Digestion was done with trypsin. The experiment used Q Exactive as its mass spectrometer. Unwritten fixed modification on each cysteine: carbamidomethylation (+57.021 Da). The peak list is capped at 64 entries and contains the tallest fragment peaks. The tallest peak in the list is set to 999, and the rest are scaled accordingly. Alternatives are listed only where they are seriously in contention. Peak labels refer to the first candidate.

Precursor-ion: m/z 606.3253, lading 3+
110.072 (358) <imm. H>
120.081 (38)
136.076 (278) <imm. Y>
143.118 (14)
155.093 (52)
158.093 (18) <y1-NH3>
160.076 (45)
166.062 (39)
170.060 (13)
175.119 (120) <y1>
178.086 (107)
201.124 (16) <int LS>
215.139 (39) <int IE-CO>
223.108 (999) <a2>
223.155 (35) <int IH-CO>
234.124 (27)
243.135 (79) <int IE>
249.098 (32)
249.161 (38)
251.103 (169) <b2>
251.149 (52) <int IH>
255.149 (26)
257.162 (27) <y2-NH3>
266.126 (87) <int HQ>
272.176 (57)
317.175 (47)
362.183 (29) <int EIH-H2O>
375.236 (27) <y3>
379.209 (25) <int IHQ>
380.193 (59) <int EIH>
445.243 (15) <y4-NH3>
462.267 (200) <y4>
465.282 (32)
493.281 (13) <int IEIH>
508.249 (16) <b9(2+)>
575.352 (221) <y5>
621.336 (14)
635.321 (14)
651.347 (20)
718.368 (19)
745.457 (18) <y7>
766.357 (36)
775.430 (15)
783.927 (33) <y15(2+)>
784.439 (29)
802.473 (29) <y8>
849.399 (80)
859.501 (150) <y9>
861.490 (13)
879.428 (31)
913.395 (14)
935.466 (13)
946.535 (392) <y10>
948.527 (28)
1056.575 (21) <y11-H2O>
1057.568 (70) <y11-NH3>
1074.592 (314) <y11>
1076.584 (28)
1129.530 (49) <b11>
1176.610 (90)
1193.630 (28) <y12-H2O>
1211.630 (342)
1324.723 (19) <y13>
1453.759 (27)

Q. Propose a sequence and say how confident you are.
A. SYIEIHQSGGGILSTVR 0.99

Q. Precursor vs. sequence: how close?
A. Calculated m/z: 606.3232; error: +3.4 ppm.